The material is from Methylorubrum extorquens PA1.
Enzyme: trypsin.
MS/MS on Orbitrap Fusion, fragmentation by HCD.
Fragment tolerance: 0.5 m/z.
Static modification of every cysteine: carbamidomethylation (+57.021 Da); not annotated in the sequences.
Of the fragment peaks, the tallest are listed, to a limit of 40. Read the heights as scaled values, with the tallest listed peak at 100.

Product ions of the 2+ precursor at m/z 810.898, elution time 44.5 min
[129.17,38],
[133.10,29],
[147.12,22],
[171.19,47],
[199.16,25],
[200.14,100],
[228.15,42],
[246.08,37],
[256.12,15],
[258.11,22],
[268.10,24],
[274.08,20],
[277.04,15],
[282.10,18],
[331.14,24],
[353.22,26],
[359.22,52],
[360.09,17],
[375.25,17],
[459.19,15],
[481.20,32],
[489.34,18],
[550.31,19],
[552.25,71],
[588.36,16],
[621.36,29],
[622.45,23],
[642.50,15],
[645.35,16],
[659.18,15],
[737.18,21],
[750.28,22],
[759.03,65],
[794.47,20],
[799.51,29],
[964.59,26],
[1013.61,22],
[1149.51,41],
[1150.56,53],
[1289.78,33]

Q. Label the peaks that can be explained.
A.
147.12: y1 +K
550.31: y5
621.36: y6 +A
964.59: y9 +DDI
1149.51: y11 +GQ
199.16: b2 +VV
359.22: b3 +C
129.17: y1-H2O
171.19: a2
331.14: a3
360.09: b3+i

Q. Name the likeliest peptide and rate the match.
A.
- VVCLGQDDIASTTNK (99%)

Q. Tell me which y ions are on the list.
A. y1, y5, y6, y9 and y11.